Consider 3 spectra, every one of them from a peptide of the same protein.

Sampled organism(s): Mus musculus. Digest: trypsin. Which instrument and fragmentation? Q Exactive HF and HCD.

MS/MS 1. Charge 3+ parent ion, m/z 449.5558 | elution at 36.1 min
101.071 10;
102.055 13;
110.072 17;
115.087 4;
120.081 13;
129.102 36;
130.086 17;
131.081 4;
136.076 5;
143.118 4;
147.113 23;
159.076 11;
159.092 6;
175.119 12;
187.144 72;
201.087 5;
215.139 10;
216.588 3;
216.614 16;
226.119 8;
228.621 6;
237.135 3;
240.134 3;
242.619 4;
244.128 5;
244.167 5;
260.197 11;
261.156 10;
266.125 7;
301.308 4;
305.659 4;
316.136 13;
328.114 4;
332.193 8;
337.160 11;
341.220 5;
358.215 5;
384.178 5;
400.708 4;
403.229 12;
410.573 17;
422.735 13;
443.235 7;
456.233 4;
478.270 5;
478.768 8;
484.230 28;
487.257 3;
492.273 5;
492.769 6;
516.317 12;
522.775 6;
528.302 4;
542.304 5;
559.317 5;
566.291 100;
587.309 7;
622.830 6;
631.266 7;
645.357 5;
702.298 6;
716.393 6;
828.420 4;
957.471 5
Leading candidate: HQAFM[Oxidation]AELAANK 99%
Explained peaks: 147.113 (y1 +K), 261.156 (y2 +N), 131.081 (y2 2+), 332.193 (y3 +A), 403.229 (y4 +A), 516.317 (y5 +L), 645.357 (y6 +E), 716.393 (y7 +A), 266.125 (b2 +HQ), 337.160 (b3 +A), 484.230 (b4 +F), 242.619 (b4 2+), 631.266 (b5 +M[Oxidation]), 316.136 (b5 2+), 702.298 (b6 +A), 129.102 (y1-H2O), 130.086 (y1-NH3), 244.128 (y2-NH3), 456.233 (a4), 101.071 (imm. Q), 102.055 (imm. E), 110.072 (imm. H), 120.081 (imm. F)

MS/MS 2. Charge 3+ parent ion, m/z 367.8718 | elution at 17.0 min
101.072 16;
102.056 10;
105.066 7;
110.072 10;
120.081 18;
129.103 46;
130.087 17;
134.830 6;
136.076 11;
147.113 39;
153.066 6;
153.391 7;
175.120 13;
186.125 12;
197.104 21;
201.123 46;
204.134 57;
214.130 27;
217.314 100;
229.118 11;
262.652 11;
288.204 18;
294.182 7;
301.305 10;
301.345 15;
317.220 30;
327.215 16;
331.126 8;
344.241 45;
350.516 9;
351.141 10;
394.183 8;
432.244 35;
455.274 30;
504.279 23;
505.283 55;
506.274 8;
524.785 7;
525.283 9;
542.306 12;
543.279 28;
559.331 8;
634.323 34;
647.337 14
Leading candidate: GRLQSQDLGK 99%
Explained peaks: 147.113 (y1 +K), 204.134 (y2 +G), 317.220 (y3 +L), 432.244 (y4 +D), 647.337 (y6 +SQ), 214.130 (b2 +GR), 327.215 (b3 +L), 455.274 (b4 +Q), 542.306 (b5 +S), 129.103 (y1-H2O), 130.087 (y1-NH3), 186.125 (y2-H2O), 543.279 (y5-NH3), 197.104 (b2-NH3), 525.283 (b5-NH3), 262.652 (b5-H2O 2+), 331.126 (int(SQD)), 101.072 (imm. Q)

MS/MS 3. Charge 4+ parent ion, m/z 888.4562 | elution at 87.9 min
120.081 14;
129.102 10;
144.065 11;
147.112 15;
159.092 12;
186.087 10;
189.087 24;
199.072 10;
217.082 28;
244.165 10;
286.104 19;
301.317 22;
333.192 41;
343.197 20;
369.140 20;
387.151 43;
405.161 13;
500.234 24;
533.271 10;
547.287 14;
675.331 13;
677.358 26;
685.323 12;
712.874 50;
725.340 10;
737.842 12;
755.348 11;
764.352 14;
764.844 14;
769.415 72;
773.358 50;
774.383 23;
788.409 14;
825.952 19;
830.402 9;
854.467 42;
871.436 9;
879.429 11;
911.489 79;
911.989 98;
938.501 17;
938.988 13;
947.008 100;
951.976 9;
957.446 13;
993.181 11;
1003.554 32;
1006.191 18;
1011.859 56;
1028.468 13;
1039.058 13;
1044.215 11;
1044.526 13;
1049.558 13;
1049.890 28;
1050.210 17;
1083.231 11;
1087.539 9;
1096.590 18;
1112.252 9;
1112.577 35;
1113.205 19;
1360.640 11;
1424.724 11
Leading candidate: DTSTIGQERVDSANALANGLIAGGHAARATVAEWK 99%
Explained peaks: 147.112 (y1 +K), 333.192 (y2 +W), 533.271 (y4 +AE), 677.358 (y13 2+), 1424.724 (y14 +A), 712.874 (y14 2+), 769.415 (y15 2+ +I), 825.952 (y16 2+ +L), 854.467 (y17 2+ +G), 911.489 (y18 2+ +N), 947.008 (y19 2+ +A), 1003.554 (y20 2+ +L), 1039.058 (y21 2+ +A), 1011.859 (y30 3+), 1049.558 (y31 3+ +I), 1083.231 (y32 3+ +T), 1112.252 (y33 3+ +S), 217.082 (b2 +DT), 405.161 (b4 +ST), 1087.539 (b10), 1360.640 (b13 +DSA), 737.842 (b14 2+ +N), 773.358 (b15 2+ +A), 129.102 (y1-H2O), 938.501 (y19-NH3 2+), 199.072 (b2-H2O), 286.104 (b3-H2O), 387.151 (b4-H2O), 500.234 (b5-H2O), 685.323 (b7-H2O), 764.352 (b15-H2O 2+), 764.844 (b15-NH3 2+), 189.087 (a2), 186.087 (int(GQ)), 343.197 (int(ATVA)), 159.092 (imm. W), 911.989 (y18 2+ iso1), 1049.890 (y31 3+ iso1), 1112.577 (y33 3+ iso1)

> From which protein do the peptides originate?
Spectrin beta chain (Sptbn2, Q68FG2).